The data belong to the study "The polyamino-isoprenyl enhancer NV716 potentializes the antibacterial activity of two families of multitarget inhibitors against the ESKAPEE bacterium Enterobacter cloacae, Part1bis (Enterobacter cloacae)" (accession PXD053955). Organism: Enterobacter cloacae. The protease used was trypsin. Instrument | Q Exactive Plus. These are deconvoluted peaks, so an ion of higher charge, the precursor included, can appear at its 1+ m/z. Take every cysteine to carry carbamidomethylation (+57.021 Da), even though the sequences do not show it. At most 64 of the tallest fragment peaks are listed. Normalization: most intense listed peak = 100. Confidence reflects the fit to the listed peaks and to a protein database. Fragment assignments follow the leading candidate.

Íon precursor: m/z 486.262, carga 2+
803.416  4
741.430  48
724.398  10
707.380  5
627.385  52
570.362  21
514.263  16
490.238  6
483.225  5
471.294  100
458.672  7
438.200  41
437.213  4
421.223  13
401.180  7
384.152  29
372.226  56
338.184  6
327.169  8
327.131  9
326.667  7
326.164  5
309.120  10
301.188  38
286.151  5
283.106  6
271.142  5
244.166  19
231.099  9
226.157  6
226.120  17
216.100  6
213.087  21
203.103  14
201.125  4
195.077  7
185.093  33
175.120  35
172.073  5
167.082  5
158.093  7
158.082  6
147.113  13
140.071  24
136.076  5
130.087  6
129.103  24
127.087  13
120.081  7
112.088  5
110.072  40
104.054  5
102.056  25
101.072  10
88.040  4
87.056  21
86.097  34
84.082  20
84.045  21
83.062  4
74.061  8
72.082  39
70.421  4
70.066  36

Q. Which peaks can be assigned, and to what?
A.
| m/z | ion |
|---|---|
| 147.113 | y(1) |
| 244.166 | y(2) |
| 301.188 | y(3) |
| 372.226 | y(4) |
| 471.294 | y(5) |
| 570.362 | y(6) |
| 627.385 | y(7) |
| 741.430 | y(8) |
| 231.099 | b(2) |
| 129.103 | y(1)-H2O |
| 130.087 | y(1)-NH3 |
| 226.157 | y(2)-H2O |
| 724.398 | y(8)-NH3 |
| 213.087 | b(2)-H2O |
| 327.131 | b(3)-H2O |
| 384.152 | b(4)-H2O |
| 483.225 | b(5)-H2O |
| 102.056 | a(1) |
| 203.103 | a(2) |
| 172.073 | internal NG |
| 216.100 | internal TN |
| 226.120 | internal AGP |
| 271.142 | internal NGV |
| 70.066 | Imm-P |
| 72.082 | Imm-V |
| 74.061 | Imm-T |
| 84.045 | Imm-E-H2O |
| 84.082 | Imm-K-NH3 |
| 87.056 | Imm-N |

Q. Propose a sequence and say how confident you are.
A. ETNGVVAGPK (0.99)

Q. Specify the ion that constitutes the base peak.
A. At m/z 471.294: y(5), corresponding to the last 5 residues (VAGPK), charge 1+.

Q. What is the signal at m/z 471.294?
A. What appears at m/z 471.294 is y(5), namely the last 5 residues (VAGPK), charge 1+.

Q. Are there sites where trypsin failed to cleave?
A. Zero.